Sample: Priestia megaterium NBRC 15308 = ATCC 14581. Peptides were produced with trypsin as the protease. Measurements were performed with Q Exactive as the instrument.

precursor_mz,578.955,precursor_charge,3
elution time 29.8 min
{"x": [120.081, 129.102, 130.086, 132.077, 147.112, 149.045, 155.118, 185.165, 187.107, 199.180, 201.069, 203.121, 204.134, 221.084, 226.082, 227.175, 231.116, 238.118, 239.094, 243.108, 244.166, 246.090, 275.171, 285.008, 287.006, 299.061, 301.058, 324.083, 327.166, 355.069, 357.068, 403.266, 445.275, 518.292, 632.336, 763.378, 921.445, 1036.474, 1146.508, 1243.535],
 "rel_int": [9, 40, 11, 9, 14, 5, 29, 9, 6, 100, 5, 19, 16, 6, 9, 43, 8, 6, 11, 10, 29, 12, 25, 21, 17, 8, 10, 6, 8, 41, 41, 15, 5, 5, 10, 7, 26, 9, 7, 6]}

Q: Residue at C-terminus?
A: The residue is lysine (K).

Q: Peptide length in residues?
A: Its length is 16 residues.

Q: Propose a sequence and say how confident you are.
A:
#1 ILVMNQDGTMNDKAGK, 99%

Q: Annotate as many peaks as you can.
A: 199.180 a2+ | 227.175 b2+ | 129.102 y1-H2O+ | 921.445 y9+ | 275.171 y3+ | 203.121 internal VM-CO | 204.134 y2+ | 403.266 y4+ | 147.112 y1+ | 246.090 internal MN | 130.086 y1-NH3+ | 632.336 y6+ | 243.108 internal NQ | 1036.474 y10+ | 231.116 internal VM | 763.378 y7+ | 187.107 y2-NH3+ | 518.292 y5+

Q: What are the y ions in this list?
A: y1, y2, y3, y4, y5, y6, y7, y9 and y10.

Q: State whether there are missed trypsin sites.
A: 1 in total, after K13.

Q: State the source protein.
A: Valine--tRNA ligase (valS, A0A0B6APW8), residues 298 to 313.

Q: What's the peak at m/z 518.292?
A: The ion y5+ accounts for m/z 518.292: the last 5 residues (DKAGK), charge 1+.